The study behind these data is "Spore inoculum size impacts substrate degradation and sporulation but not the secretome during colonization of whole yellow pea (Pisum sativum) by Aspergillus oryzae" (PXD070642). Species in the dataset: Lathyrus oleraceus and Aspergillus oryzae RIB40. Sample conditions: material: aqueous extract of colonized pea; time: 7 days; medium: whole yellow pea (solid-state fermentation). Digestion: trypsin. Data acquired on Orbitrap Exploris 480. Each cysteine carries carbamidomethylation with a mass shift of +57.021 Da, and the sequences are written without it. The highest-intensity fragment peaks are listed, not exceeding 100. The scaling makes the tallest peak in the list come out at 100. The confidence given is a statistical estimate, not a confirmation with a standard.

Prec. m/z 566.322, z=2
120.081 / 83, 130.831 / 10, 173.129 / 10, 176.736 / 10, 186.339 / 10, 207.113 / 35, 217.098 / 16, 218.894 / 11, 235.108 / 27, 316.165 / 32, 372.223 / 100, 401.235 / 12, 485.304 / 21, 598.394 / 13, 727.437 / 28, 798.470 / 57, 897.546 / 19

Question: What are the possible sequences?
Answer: {"FSVAEILPGAK": 0.99}

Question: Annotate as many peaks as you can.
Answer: 120.081 = imm F, 207.113 = a2, 217.098 = b2-H2O, 235.108 = b2, 316.165 = b3-H2O, 372.223 = y4, 485.304 = y5, 598.394 = y6, 727.437 = y7, 798.470 = y8, 897.546 = y9

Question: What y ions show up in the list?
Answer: y4, y5, y6, y7, y8 and y9.

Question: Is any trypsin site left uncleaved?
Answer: Missed sites: 0.